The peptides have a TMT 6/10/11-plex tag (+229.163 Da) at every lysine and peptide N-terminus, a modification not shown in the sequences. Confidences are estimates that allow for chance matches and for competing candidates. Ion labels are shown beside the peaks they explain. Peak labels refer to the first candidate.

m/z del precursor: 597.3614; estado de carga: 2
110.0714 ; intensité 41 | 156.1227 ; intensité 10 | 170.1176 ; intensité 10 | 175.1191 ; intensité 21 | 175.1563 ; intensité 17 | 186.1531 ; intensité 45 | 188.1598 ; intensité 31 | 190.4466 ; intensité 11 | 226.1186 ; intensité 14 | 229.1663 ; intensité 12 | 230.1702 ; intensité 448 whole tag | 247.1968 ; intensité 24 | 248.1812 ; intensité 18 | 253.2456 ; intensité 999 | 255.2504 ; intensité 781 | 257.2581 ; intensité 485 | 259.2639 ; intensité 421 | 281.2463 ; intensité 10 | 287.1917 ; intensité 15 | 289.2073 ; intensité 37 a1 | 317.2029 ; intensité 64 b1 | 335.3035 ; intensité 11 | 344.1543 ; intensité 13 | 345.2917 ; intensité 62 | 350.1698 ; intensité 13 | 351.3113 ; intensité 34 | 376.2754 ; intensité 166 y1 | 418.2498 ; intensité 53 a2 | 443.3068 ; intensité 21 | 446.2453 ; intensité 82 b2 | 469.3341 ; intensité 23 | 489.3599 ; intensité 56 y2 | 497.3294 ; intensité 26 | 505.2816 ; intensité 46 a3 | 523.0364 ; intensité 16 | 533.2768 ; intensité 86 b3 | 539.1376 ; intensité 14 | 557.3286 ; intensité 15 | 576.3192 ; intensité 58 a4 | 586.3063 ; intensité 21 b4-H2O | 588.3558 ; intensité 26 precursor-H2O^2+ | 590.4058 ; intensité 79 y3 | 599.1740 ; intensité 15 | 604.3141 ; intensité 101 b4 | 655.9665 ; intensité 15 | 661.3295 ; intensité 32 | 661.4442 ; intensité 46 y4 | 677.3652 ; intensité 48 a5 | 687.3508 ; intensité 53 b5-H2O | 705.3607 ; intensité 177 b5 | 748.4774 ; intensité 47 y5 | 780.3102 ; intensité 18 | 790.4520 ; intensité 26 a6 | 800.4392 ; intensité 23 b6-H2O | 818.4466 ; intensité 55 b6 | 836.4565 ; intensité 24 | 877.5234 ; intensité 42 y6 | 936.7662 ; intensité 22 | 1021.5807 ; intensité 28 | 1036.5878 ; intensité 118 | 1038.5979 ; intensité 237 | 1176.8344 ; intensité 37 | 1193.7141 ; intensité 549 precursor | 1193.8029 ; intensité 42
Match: SESATIK
Estimated probability: 50%
Other contenders: SESATLK (confidence 50%)

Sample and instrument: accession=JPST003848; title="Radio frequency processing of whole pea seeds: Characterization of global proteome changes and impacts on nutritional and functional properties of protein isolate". The specimen is from Lathyrus oleraceus subsp. oleraceus. Conditions of this sample: material: seed protein isolate. Peptides were generated by digestion with trypsin. Note that the instrument was Q Exactive.